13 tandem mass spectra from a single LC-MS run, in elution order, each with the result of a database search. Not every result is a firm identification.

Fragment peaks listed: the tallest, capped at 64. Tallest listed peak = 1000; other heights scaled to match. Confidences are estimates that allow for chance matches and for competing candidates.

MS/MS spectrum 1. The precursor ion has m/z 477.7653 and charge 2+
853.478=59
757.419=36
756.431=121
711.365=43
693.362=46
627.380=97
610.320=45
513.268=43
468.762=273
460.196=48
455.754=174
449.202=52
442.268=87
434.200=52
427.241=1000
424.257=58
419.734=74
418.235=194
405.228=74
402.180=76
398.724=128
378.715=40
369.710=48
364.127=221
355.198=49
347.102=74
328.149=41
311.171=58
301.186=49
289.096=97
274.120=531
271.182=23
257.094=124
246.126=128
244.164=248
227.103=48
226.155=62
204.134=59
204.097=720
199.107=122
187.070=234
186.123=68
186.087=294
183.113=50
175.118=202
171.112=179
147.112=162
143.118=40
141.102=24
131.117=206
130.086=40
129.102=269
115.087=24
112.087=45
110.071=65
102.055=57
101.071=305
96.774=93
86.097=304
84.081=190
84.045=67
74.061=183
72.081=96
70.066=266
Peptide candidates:
1. TPEK(+57.02)PTPK	fairly confident, 90%
Peaks accounted for:
- y1, 147.11
- y2, 244.16
- y4, 442.27
- y5, 627.38
- y6 2+, 378.72
- y7, 853.48
- y7 2+, 427.24
- b2, 199.11
- b3, 328.15
- b4, 513.27
- b5, 610.32
- b6, 711.37
- y1-H2O, 129.10
- y1-NH3, 130.09
- y2-H2O, 226.16
- y4-H2O, 424.26
- y6-H2O 2+, 369.71
- y7-H2O 2+, 418.24
- a1, 74.06
- a2, 171.11
- precursor-H2O 2+, 468.76
- imm P, 70.07
- imm E-H2O, 84.05
- imm K-NH3, 84.08
- imm E, 102.06

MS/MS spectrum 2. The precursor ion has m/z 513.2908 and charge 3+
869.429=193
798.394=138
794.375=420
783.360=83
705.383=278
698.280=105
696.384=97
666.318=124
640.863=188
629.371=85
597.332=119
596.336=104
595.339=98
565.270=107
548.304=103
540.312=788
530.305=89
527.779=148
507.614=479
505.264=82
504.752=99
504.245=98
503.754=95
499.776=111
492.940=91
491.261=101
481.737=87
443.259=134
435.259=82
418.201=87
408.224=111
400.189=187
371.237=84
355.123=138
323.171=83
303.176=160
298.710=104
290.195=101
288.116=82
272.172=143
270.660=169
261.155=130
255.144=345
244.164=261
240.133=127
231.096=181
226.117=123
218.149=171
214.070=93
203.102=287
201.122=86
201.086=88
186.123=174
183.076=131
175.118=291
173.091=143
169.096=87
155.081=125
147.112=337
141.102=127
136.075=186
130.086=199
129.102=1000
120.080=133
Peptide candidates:
1. KEILK(+57.02)AEEPPQAK	fairly confident, 85%
Peaks accounted for:
- y1, 147.11
- y2, 218.15
- y4, 443.26
- y5, 540.31
- y5 2+, 270.66
- y7, 798.39
- y8, 869.43
- y9 2+, 527.78
- y11 2+, 640.86
- y12 2+, 705.38
- b7 2+, 435.26
- b8 2+, 499.78
- b9 2+, 548.30
- b12 2+, 696.38
- y1-H2O, 129.10
- y1-NH3, 130.09
- y2-NH3, 201.12
- b2-H2O, 240.13
- b8-NH3 2+, 491.26
- precursor-NH3 3+, 507.61
- int PPQ, 323.17

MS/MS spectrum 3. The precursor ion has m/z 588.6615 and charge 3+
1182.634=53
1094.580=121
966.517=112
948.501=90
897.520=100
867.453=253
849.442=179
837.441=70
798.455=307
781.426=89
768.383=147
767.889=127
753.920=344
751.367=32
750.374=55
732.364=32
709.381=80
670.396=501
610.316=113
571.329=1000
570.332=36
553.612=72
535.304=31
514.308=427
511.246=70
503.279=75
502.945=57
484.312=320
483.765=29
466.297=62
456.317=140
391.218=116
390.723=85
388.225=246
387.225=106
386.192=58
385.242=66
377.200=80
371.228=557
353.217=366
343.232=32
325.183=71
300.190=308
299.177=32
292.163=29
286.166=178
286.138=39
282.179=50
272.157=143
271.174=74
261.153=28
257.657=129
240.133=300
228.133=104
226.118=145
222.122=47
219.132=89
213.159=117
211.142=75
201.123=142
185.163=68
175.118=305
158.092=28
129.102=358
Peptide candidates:
1. EKPQVGEVVQVGPGK(+57.02)R	leaning, 70%
Peaks accounted for:
- y1, 175.12
- y4, 514.31
- y4 2+, 257.66
- y5, 571.33
- y5 2+, 286.17
- y6, 670.40
- y7, 798.46
- y8, 897.52
- y14 2+, 753.92
- y14 3+, 502.95
- b7, 768.38
- b8, 867.45
- b9, 966.52
- b9 2+, 483.77
- b10, 1094.58
- y1-NH3, 158.09
- y7-NH3, 781.43
- y7-NH3 2+, 391.22
- b2-H2O, 240.13
- b7-H2O, 750.37
- b8-H2O, 849.44
- int PQ, 226.12
- int QV, 228.13
- int VGE, 286.14
- int PQV, 325.18
- int PQVGE, 511.25
- int PQVGEV, 610.32
- y14 3+ 13C, 503.28

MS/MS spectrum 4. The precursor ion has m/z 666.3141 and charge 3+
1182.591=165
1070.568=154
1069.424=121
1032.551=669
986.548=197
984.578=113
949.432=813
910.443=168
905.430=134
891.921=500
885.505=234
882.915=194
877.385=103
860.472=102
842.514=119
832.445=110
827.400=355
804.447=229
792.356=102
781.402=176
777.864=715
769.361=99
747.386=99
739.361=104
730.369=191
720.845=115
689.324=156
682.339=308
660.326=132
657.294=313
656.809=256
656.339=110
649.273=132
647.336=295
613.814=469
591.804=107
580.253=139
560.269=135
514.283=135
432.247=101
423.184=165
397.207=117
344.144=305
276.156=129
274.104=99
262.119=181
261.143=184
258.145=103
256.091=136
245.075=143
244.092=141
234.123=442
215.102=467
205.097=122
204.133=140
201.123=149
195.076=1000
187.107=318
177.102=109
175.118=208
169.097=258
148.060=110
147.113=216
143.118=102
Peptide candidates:
1. VDEVNEESK(+57.02)EVSYGVEK	leaning, 70%
Peaks accounted for:
- y1, 147.11
- y2, 276.16
- y4, 432.25
- y6, 682.34
- y7, 781.40
- y8, 910.44
- y10, 1182.59
- y10 2+, 591.80
- y12 2+, 720.85
- y13 2+, 777.86
- y14 2+, 827.40
- y15 2+, 891.92
- y16 2+, 949.43
- b2, 215.10
- b3, 344.14
- y2-H2O, 258.15
- y15-H2O 2+, 882.92
- a2, 187.11

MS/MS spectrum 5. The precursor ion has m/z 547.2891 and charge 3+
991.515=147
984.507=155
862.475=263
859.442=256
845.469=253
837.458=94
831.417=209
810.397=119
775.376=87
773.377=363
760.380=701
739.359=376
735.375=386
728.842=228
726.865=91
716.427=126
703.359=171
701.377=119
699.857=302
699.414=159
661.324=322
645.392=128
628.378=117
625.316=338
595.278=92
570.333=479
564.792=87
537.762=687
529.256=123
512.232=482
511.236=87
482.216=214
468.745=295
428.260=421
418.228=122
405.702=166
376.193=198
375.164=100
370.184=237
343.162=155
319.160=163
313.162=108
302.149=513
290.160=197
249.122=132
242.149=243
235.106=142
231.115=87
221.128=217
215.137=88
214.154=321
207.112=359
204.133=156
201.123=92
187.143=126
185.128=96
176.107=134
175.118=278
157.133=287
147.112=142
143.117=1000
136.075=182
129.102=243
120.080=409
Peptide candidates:
1. (+57.02)-IAGVNHEYATVPGVR	leaning, 65%
Peaks accounted for:
- y1, 175.12
- y4, 428.26
- y6, 628.38
- y7, 699.41
- y8, 862.48
- y9, 991.52
- y10 2+, 564.79
- y13 2+, 699.86
- y14 2+, 735.38
- b2, 242.15
- y14-NH3 2+, 726.87
- a1, 143.12
- a2, 214.15
- imm Y, 136.08

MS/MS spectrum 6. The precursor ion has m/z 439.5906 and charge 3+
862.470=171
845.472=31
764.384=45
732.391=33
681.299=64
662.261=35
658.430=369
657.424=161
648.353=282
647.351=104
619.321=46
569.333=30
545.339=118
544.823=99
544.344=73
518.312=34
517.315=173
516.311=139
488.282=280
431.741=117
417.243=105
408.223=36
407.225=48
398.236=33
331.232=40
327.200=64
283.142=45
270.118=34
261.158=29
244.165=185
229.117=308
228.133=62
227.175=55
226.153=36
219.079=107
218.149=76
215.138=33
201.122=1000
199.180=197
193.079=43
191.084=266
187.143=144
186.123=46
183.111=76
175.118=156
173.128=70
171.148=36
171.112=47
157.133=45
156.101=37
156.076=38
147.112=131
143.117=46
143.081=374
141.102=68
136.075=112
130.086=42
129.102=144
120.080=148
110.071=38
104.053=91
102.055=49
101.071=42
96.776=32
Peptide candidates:
1. DLILGNK(+57.02)VYPK	leaning, 70%
Peaks accounted for:
- y1, 147.11
- y2, 244.17
- y3, 407.23
- y7, 862.47
- y7 2+, 431.74
- y8 2+, 488.28
- y9 2+, 544.82
- b2, 229.12
- y1-H2O, 129.10
- y1-NH3, 130.09
- y2-H2O, 226.15
- a2, 201.12
- int ILGN, 398.24
- imm Y, 136.08

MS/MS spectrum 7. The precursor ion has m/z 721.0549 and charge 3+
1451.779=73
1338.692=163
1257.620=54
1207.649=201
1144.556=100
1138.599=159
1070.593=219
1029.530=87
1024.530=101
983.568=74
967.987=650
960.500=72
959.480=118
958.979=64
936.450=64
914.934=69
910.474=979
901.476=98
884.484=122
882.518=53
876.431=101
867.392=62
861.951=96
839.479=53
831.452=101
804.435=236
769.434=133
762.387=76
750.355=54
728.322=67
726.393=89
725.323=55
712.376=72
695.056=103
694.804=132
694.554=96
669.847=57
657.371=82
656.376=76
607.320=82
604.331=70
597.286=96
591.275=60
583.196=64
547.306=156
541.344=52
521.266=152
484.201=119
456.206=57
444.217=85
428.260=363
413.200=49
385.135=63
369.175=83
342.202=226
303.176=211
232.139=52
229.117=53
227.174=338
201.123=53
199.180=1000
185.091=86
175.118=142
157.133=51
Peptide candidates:
1. IIDPDGVIMHSTINNLPVGR	confident, 99%
Termini: one end was not made by the enzyme
Peaks accounted for:
- y1, 175.12
- y2, 232.14
- y4, 428.26
- y5, 541.34
- y7, 769.43
- y8, 882.52
- y9, 983.57
- y10, 1070.59
- y11, 1207.65
- y11 2+, 604.33
- y12, 1338.69
- y12 2+, 669.85
- y13, 1451.78
- y13 2+, 726.39
- y15 2+, 804.44
- y16 2+, 861.95
- y17 2+, 910.47
- y17 3+, 607.32
- y18 2+, 967.99
- y19 2+, 1024.53
- b2, 227.17
- b3, 342.20
- y17-H2O 2+, 901.48
- y18-H2O 2+, 958.98
- y18-NH3 2+, 959.48
- a2, 199.18
- int ID-CO, 201.12
- int ID, 229.12
- int PDGV, 369.18
- int DPDG, 385.14

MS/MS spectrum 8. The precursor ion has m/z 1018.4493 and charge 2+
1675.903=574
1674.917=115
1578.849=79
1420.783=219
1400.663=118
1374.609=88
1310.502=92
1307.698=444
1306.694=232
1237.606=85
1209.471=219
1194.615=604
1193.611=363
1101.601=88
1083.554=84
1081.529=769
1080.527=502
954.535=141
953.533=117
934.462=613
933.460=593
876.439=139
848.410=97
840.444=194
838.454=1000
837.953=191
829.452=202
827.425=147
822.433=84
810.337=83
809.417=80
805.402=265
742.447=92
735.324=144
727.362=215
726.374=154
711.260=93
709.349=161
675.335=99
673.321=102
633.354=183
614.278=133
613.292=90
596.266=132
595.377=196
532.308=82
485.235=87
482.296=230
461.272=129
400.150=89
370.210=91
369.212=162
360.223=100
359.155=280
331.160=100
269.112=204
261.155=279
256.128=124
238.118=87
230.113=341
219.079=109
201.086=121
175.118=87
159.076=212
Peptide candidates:
1. EEGM(+15.99)TAYEFLLSESQER picked at isotope +1	tentative, 50%
Peaks accounted for:
- y1, 175.12
- y6, 735.32
- y7, 848.41
- y10, 1237.61
- y11, 1400.66

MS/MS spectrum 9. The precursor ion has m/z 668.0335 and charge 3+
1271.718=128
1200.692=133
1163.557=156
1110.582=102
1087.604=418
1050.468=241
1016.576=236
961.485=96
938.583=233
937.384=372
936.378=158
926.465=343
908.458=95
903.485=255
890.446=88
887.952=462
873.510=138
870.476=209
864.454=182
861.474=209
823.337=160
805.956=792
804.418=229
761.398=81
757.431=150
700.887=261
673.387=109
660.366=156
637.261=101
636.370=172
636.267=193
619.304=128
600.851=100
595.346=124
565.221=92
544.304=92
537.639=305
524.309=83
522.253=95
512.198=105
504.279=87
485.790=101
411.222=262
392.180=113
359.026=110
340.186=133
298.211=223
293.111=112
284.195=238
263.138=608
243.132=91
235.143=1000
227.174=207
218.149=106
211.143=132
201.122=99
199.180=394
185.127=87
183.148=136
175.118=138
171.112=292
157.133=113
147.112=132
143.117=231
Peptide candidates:
1. VYEPLEAIALVK(+57.02)DNATAK	fairly confident, 90%
Peaks accounted for:
- y1, 147.11
- y2, 218.15
- y5, 504.28
- y6, 619.30
- y7, 804.42
- y8, 903.49
- y9, 1016.58
- y10, 1087.60
- y10 2+, 544.30
- y11, 1200.69
- y11 2+, 600.85
- y12, 1271.72
- y12 2+, 636.37
- y13 2+, 700.89
- y14 2+, 757.43
- y15 2+, 805.96
- y15 3+, 537.64
- y16 2+, 870.48
- b2, 263.14
- b3, 392.18
- y2-NH3, 201.12
- y16-H2O 2+, 861.47
- a2, 235.14
- int AI-CO, 157.13
- int PL-CO, 183.15
- int AI, 185.13
- int PL, 211.14
- int LE, 243.13
- int ALV, 284.20
- int YE, 293.11
- int IAL, 298.21
- int EPL, 340.19
- int PLEA, 411.22
- int PLEAI, 524.31
- int PLEAIA, 595.35

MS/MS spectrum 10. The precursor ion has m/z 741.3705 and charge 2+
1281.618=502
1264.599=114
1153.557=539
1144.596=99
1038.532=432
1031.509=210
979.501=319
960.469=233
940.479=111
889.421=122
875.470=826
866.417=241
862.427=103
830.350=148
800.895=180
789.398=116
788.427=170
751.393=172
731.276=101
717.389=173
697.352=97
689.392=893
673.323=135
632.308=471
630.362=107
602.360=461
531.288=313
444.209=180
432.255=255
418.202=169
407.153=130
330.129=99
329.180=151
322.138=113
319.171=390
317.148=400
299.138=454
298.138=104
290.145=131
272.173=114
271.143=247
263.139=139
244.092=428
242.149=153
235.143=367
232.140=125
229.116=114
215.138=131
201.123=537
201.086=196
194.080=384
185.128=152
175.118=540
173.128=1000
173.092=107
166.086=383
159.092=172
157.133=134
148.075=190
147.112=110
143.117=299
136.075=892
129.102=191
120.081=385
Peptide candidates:
1. TVQDYWSGLISGR	confident, 99%
Termini: one end was not made by the enzyme
Peaks accounted for:
- y1, 175.12
- y2, 232.14
- y3, 319.17
- y4, 432.26
- y6, 602.36
- y7, 689.39
- y8, 875.47
- y9, 1038.53
- y10, 1153.56
- y11, 1281.62
- b2, 201.12
- b3, 329.18
- b4, 444.21
- y11-NH3, 1264.60
- y11-H2O 2+, 632.31
- a2, 173.13
- int QD, 244.09
- int QDY, 407.15
- imm Y, 136.08
- imm W, 159.09

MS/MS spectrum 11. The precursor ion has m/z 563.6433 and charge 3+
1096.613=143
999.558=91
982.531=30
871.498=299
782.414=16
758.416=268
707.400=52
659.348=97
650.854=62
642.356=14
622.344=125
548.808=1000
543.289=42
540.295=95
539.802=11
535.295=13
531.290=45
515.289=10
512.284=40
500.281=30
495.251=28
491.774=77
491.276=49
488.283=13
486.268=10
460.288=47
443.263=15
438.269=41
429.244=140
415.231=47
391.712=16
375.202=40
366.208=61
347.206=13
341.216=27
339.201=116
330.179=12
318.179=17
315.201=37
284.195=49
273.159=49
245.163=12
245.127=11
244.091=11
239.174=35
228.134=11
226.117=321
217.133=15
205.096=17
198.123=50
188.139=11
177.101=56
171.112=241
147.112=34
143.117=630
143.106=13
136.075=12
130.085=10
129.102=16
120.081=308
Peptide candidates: no peptide assigned

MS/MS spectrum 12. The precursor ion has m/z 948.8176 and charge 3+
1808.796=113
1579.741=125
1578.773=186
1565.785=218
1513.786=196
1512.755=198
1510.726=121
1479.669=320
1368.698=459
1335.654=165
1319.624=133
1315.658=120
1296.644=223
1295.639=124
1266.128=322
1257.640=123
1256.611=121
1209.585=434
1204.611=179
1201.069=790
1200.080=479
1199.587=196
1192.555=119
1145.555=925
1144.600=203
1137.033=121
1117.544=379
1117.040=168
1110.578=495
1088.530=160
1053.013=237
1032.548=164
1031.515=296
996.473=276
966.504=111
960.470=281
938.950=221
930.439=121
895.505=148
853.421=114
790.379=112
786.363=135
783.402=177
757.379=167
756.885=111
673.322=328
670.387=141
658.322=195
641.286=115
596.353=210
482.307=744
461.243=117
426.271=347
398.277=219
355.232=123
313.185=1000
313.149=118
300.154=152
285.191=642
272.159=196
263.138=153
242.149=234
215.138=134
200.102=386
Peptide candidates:
1. AAGLIQGGALDNALVC(+57.02)DGDHWLNPPLR picked at isotope +1	confident, 99%
Peaks accounted for:
- y4, 482.31
- y5, 596.35
- y7, 895.51
- y10, 1204.61
- y11, 1319.62
- y12, 1479.67
- y13, 1578.77
- y16 2+, 938.95
- y17 2+, 996.47
- y18 2+, 1053.01
- y19 2+, 1088.53
- y20 2+, 1117.04
- y21 2+, 1145.56
- y22 2+, 1209.59
- y23 2+, 1266.13
- b3, 200.10
- b4, 313.19
- b5, 426.27
- y16-NH3 2+, 930.44
- y21-NH3 2+, 1137.03
- y22-NH3 2+, 1201.07
- a4, 285.19
- a5, 398.28
- int IQ, 242.15
- int ALD, 300.15
- int LIQ, 355.23
- y20 2+ 13C, 1117.54

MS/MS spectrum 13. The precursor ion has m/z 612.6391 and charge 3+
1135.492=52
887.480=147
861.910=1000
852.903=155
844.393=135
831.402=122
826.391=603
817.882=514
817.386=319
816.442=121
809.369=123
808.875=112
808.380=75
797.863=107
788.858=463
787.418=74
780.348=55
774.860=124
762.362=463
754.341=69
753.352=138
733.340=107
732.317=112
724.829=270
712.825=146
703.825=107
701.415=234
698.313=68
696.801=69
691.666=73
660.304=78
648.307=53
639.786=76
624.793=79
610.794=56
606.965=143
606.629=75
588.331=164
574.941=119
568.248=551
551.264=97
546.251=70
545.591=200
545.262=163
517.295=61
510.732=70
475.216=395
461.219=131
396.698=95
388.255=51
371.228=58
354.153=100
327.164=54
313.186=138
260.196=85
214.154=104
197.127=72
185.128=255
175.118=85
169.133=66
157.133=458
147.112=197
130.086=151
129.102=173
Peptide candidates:
1. LAQVEQLEADLAEQLK with a calcium ion in place of two protons (+37.947 Da); the site is not settled	fairly confident, 90%
Peaks accounted for:
- y1, 147.11
- y2, 260.20
- y3, 388.26
- y4, 517.30
- y5, 588.33
- y6, 701.42
- y7, 816.44
- y8, 887.48
- y12 2+, 712.83
- y13 2+, 762.36
- y14 2+, 826.39
- y14 3+, 551.26
- y15 2+, 861.91
- y15 3+, 574.94
- b2, 185.13
- b3, 313.19
- b10, 1135.49
- y1-H2O, 129.10
- y1-NH3, 130.09
- y3-NH3, 371.23
- y12-H2O 2+, 703.83
- y13-H2O 2+, 753.35
- y14-H2O 2+, 817.39
- y14-NH3 2+, 817.88
- y15-H2O 2+, 852.90
- a2, 157.13
- precursor-H2O 3+, 606.63
- precursor-NH3 3+, 606.97

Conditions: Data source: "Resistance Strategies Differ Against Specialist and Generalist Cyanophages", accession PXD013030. Protease for the digest: trypsin. Setup: Q Exactive, HCD.